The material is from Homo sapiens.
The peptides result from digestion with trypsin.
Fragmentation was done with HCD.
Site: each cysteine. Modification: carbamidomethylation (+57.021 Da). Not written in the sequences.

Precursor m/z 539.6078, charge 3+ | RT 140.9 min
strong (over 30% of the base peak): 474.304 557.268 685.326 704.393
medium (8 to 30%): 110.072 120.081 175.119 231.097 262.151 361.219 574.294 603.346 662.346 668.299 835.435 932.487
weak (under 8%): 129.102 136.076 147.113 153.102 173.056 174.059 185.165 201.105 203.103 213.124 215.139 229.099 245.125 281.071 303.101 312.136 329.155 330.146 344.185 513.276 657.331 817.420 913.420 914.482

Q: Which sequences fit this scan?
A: (+43.01)-ERLDQPMTEIVSR, high, 99%

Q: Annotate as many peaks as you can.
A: b1 = 173.056; y1 = 175.119; int(PM-CO) = 201.105; int(TE-CO) = 203.103; int(PM) = 229.099; int(TE) = 231.097; y2-NH3 = 245.125; y2 = 262.151; int(PMT-H2O) = 312.136; b2 = 329.155; int(PMT) = 330.146; y6-NH3 2+ = 344.185; y3 = 361.219; y4 = 474.304; int(RLDQ) = 513.276; b4 = 557.268; y5 = 603.346; a5 = 657.331; b5-NH3 = 668.299; b5 = 685.326; y6 = 704.393; y7-H2O = 817.420; y7 = 835.435; b7 = 913.420; y8-H2O = 914.482; y8 = 932.487

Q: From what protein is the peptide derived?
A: Ubiquitin-like modifier-activating enzyme 1 (UBA1, P22314), residues 1009 to 1021.

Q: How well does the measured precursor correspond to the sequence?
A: m/z (calc) = 539.6069; error = +1.7 ppm.

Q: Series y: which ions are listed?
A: y1, y2, y3, y4, y5, y6, y7 and y8.

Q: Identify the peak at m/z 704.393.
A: That peak, m/z 704.393, is y6: the last 6 residues (TEIVSR), charge 1+.